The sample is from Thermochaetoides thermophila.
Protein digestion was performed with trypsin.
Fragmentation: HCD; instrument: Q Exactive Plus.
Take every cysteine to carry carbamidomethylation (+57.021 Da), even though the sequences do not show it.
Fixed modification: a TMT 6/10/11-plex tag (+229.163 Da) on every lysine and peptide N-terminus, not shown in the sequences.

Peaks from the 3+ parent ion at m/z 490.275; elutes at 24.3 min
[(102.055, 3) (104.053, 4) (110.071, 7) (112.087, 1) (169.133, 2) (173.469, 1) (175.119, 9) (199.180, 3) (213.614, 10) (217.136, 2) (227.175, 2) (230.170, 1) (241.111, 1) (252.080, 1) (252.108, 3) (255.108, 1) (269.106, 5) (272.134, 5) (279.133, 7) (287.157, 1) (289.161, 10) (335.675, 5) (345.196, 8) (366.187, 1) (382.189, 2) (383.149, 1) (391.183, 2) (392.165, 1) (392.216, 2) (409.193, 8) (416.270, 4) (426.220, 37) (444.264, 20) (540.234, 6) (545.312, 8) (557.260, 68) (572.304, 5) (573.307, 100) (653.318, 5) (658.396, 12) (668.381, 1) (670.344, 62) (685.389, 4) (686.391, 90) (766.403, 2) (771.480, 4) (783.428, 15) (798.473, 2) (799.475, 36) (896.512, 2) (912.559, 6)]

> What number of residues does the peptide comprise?
10 residues long.

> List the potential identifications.
1. DVELLLMHNR (99%)

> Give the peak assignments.
102.06	immonium E
104.05	immonium M
110.07	immonium H
112.09	immonium R-NH3
175.12	y(1)
199.18	int. LL-CO
213.61	y(3)++
227.18	int. LL
230.17	tag ion
241.11	int. MH-CO
252.11	int. HN
269.11	int. MH
272.13	y(2)-NH3
279.13	y(4)++
289.16	y(2)
335.68	y(5)++
345.20	b(1)
382.19	int. LMH
383.15	int. MHN
392.22	y(6)++
409.19	y(3)-NH3
416.27	a(2)
426.22	y(3)
444.26	b(2)
540.23	y(4)-NH3
545.31	a(3)
557.26	y(4)
573.31	b(3)
653.32	y(5)-NH3
658.40	a(4)
668.38	b(4)-H2O
670.34	y(5)
686.39	b(4)
766.40	y(6)-NH3
771.48	a(5)
783.43	y(6)
799.48	b(5)
896.51	y(7)
912.56	b(6)